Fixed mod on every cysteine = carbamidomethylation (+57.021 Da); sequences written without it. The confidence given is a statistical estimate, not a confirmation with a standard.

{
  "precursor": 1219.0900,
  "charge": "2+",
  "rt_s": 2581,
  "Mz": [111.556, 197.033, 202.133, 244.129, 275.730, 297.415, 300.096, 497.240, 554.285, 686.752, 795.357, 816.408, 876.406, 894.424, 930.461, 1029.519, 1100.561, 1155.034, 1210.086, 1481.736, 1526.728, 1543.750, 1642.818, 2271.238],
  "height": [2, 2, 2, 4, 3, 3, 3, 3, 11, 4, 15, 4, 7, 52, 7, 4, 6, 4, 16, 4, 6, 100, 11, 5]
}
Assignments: y4 (554.29) | y6 +YV (816.41) | y7 +N (930.46) | y8 +V (1029.52) | y9 +A (1100.56) | y13 (1543.75) | y14 +V (1642.82) | y20++ (1155.03) | b2 +KD (244.13) | b7 (795.36) | b8 +V (894.42) | y13-NH3 (1526.73) | b8-H2O (876.41) | precursor-H2O++ (1210.09)
Shortlist:
1) KDSETSFVPTNMAVNYVQHNR, probability 0.90
PTMs: none | Formula: C104H161N31O35S | Precursor error: +6.7 ppm | From protein: Splicing factor C9orf78 (C9orf78, Q9NZ63) | Measured neutral mass: 2436.165 Da | Residues whose order the peaks leave open: S3-F7, P9-M12, Y16-V17, Q18-R21

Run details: This one is from Homo sapiens. Proteolytic enzyme: trypsin. Acquired with HCD fragmentation.